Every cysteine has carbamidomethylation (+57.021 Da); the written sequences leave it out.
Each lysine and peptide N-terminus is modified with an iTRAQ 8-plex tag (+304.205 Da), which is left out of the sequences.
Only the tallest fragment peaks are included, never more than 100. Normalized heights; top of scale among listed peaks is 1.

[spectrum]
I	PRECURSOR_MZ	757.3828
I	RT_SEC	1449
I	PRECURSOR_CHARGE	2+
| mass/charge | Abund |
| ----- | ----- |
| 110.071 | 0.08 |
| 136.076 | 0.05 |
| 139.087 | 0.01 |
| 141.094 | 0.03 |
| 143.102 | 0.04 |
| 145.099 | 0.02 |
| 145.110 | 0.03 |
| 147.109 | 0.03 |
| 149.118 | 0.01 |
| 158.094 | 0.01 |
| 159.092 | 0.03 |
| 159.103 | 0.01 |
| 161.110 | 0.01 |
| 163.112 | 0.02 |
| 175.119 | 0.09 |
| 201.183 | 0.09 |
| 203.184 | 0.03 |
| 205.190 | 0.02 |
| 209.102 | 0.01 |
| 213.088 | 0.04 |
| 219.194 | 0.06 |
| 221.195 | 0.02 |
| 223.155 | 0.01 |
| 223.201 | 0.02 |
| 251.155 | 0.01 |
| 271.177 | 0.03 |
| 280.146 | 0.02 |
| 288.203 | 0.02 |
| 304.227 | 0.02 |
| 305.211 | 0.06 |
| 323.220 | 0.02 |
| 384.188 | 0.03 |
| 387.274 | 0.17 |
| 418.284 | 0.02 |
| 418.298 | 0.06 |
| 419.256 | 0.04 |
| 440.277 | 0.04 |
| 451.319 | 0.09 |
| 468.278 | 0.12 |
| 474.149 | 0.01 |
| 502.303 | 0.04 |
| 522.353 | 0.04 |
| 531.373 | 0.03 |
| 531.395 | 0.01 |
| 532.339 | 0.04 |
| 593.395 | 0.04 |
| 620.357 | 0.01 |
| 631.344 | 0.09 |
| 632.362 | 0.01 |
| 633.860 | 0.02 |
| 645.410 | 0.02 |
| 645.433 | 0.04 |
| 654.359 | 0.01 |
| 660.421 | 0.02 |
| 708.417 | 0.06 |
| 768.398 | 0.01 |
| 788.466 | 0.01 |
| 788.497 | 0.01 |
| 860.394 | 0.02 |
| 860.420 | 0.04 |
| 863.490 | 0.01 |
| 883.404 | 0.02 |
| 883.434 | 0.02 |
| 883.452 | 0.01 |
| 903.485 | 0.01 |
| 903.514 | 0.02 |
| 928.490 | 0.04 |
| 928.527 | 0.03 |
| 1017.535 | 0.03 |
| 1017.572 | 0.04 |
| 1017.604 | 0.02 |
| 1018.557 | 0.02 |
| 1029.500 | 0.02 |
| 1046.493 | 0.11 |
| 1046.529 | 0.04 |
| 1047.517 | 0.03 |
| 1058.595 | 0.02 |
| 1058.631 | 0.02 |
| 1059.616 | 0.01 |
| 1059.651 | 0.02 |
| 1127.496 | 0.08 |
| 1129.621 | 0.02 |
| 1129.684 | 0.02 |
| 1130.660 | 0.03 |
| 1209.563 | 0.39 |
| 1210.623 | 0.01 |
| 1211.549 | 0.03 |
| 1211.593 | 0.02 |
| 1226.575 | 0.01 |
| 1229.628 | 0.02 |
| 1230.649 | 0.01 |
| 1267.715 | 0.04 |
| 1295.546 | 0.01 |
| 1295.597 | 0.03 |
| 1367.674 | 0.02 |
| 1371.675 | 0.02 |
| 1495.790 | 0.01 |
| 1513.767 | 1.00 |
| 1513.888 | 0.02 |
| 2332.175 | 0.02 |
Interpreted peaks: precursor at 1513.767, b(7)-NH3 at 1209.563, y(3) at 387.274, b(1) at 468.278, y(8) at 1046.493, y(1) at 175.119, y(5) at 631.344, b(6) at 1127.496, immonium Y at 136.076, y(7) at 860.420, y(4) at 502.303, a(1) at 440.277, immonium W at 159.092, y(2)-NH3 at 271.177, b(4) at 883.434, y(2) at 288.203, int. NDED at 474.149, y(1)-NH3 at 158.094, b(3) at 768.398, b(7) at 1226.575, b(2) at 654.359
Call: YWNDEDVLR
Probability correct: 0.99
Mods: only the fixed ones | Elemental formula: C61[13C]7H100N17[15N]O21 | Monoisotopic mass: 1512.7516 Da | Precursor error: -0.3 ppm | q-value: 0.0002 | Residues whose order the peaks leave open: none

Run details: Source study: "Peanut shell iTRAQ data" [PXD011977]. The sample comes from Arachis hypogaea. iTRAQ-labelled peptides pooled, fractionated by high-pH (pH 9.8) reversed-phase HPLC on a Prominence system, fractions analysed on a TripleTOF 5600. The digesting enzyme was trypsin. For these measurements the instrument was TripleTOF 5600.